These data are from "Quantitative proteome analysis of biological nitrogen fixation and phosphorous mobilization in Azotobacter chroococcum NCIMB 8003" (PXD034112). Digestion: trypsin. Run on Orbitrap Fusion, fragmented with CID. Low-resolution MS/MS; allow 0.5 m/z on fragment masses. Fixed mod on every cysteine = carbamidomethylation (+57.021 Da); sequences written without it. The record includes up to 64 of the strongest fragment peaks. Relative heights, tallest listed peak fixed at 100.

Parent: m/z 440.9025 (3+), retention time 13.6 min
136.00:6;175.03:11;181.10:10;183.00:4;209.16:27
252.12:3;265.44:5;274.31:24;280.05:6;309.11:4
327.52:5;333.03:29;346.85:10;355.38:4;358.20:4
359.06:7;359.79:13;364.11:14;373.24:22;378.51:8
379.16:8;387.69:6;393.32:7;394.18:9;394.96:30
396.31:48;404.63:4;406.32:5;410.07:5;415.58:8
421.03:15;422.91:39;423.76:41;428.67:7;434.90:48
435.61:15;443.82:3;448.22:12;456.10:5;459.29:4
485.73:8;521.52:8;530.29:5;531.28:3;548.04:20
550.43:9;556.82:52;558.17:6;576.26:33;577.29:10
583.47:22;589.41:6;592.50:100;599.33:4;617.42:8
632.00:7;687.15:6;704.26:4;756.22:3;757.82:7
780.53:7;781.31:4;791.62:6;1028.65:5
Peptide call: HAALHSQKDASR 0.99
PTMs: none
Intensity explained: 57%
Order not fixed by the main ion series: A10-S11
Fragment ions: 175.03 y1, 333.03 y3, 448.22 y4, 576.26 y5, 704.26 y6, 396.31 y7++, 556.82 y10++, 592.50 y11++, 209.16 b2, 280.05 b3, 393.32 b4, 617.42 b6, 309.11 b6++, 373.24 b7++, 558.17 y5-H2O, 583.47 y11-H2O++, 599.33 b6-H2O, 364.11 b7-H2O++, 485.73 b9-H2O++, 181.10 a2, 252.12 a3, 521.52 y9++ or b10-H2O++, 434.90 precursor-H2O+++, 577.29 y5 iso1